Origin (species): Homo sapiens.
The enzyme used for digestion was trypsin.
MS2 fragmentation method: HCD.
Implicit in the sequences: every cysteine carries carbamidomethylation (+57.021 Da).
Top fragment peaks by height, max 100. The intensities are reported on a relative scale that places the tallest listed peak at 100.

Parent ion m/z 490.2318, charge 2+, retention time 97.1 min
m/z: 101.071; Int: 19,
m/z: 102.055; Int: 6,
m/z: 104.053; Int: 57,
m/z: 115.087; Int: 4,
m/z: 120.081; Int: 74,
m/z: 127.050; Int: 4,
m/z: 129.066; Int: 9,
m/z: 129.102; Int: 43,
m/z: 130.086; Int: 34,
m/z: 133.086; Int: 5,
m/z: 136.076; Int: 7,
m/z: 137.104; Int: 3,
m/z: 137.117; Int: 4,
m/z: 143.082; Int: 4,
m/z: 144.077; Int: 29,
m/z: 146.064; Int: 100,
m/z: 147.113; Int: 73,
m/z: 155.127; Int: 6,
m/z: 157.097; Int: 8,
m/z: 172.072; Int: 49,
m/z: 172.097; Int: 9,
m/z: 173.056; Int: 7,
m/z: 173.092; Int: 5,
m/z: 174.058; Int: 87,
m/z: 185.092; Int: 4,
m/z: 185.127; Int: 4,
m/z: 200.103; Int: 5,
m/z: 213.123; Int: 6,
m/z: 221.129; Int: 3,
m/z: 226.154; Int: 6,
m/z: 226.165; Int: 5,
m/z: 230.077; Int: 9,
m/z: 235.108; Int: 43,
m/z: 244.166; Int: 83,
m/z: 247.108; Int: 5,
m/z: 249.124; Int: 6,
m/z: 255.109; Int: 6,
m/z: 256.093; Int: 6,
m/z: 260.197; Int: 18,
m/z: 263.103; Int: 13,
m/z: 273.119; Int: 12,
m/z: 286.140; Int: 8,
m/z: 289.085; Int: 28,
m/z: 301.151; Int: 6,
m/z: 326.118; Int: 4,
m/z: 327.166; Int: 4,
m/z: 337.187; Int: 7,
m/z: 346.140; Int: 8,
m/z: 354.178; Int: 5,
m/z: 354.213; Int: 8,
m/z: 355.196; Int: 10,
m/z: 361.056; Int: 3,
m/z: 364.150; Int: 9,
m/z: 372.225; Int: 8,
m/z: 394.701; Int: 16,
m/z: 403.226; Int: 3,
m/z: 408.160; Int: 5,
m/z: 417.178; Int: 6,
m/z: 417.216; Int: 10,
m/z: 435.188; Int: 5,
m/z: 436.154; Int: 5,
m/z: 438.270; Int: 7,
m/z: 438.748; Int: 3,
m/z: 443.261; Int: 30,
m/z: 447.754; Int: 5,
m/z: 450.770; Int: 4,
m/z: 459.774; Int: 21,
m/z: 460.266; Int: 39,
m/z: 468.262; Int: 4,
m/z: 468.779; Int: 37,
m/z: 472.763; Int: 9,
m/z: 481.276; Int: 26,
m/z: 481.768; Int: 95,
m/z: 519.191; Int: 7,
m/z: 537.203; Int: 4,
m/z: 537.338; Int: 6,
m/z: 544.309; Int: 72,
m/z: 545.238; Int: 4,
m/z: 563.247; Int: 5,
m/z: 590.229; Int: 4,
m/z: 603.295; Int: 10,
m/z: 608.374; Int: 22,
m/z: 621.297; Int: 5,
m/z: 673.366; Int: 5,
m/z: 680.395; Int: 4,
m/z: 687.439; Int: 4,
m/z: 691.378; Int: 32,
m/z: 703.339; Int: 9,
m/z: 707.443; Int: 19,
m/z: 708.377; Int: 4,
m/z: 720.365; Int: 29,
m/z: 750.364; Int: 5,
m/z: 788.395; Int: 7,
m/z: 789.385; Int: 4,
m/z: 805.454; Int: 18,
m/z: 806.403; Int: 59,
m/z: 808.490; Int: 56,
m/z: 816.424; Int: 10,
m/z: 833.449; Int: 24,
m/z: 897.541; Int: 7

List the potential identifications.
(ac)-MDFTAQPK
Match confidence: very high

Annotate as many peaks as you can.
147.113 is y(1), 244.166 is y(2), 372.225 is y(3), 443.261 is y(4), 544.309 is y(5), 691.378 is y(6), 806.403 is y(7), 174.058 is b(1), 289.085 is b(2), 436.154 is b(3), 537.203 is b(4), 129.102 is y(1)-H2O, 130.086 is y(1)-NH3, 226.154 is y(2)-H2O, 354.213 is y(3)-H2O, 355.196 is y(3)-NH3, 673.366 is y(6)-H2O, 337.187 is y(6)-H2O(2+), 788.395 is y(7)-H2O, 789.385 is y(7)-NH3, 394.701 is y(7)-H2O(2+), 519.191 is b(4)-H2O, 590.229 is b(5)-H2O, 146.064 is a(1), 408.160 is a(3), 173.092 is int. TA, 200.103 is int. AQ, 221.129 is int. FT-CO, 235.108 is int. DF-CO, 249.124 is int. FT, 263.103 is int. DF, 301.151 is int. TAQ, 346.140 is int. DFT-H2O, 364.150 is int. DFT, 435.188 is int. DFTA, 101.071 is immonium Q, 104.053 is immonium M, 120.081 is immonium F